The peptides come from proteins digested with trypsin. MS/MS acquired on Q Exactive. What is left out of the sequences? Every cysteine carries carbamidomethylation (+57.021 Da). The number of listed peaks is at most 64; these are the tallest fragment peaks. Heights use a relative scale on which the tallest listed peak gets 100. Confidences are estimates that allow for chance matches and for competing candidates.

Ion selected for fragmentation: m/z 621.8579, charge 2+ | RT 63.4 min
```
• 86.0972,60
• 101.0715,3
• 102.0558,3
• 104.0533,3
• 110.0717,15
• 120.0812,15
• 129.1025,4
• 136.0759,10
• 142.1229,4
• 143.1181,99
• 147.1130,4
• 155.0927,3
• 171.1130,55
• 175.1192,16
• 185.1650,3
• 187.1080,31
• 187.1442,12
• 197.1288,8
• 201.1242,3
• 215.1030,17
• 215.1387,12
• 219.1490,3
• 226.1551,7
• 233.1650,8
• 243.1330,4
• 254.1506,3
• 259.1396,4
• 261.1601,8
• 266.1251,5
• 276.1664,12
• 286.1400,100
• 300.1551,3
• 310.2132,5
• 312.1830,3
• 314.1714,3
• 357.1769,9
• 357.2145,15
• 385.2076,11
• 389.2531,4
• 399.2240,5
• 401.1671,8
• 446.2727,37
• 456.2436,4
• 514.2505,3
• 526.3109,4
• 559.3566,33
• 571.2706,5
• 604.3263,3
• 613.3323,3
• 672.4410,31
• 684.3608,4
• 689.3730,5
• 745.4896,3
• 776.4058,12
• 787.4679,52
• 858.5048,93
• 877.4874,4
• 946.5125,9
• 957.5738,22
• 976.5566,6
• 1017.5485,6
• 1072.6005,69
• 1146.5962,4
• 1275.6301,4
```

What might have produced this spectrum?
AVDVADILGITR (0.99)

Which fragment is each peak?
b3 = 286.1400, a2 = 143.1181, y8 = 858.5048, y10 = 1072.6005, imm. L/I = 86.0972, b2 = 171.1130, y7 = 787.4679, y4 = 446.2727, y5 = 559.3566, y6 = 672.4410, int. VD-CO = 187.1080, y9 = 957.5738, int. VD = 215.1030, y1 = 175.1192, a4 = 357.2145, int. IT = 215.1387, int. IT-CO = 187.1442, y2 = 276.1664, b4 = 385.2076, int. IT-H2O = 197.1288, int. DVAD = 401.1671, int. VADI = 399.2240, b6 = 571.2706, y3 = 389.2531, y2-NH3 = 259.1396, b7 = 684.3608, b5 = 456.2436, int. VDV = 314.1714, int. ADI = 300.1551

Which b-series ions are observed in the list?
b2, b3, b4, b5, b6 and b7.

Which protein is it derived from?
DNA-binding protein (GPY51_05410, A0A6L9JGT2), residues 95 to 106.

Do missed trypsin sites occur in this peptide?
No site was missed.

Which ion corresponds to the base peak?
That peak, m/z 286.1400, is b3: the first 3 residues (AVD), charge 1+.